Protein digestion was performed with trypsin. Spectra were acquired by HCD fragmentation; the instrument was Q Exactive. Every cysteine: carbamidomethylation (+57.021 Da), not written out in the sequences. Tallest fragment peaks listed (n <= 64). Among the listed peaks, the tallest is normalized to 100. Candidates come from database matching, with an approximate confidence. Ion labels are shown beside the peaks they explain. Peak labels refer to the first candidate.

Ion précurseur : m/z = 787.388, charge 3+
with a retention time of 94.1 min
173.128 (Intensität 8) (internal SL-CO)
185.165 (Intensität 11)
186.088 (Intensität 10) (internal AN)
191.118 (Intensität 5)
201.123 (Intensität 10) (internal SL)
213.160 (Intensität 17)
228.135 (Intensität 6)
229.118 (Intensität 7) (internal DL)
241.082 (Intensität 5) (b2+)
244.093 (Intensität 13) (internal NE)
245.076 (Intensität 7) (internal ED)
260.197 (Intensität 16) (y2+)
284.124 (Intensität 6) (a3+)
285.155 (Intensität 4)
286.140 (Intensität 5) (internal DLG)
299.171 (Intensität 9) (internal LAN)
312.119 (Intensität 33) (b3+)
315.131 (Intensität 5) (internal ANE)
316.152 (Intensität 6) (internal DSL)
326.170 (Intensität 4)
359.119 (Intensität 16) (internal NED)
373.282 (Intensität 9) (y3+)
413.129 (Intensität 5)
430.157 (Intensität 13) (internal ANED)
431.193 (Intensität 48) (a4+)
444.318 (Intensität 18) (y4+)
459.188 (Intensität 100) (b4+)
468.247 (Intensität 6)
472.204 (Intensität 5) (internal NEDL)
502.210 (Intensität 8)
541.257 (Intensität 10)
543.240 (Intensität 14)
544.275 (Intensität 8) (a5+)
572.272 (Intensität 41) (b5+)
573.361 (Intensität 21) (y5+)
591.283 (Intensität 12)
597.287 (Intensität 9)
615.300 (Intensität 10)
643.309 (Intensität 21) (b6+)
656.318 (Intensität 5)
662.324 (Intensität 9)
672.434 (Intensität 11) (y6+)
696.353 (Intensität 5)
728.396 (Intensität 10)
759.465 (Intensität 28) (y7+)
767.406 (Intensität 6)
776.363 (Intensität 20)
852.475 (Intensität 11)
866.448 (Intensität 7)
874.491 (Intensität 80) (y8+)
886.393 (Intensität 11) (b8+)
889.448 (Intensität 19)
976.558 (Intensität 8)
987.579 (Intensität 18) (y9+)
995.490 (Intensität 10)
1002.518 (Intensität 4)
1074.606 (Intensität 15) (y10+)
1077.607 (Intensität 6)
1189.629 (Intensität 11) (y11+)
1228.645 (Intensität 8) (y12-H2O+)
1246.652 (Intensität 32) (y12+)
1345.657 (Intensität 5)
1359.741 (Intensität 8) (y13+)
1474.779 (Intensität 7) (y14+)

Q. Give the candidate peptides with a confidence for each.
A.
1) (-17.03)-QEAFLANEDLGDSLDSVEALIK (99%)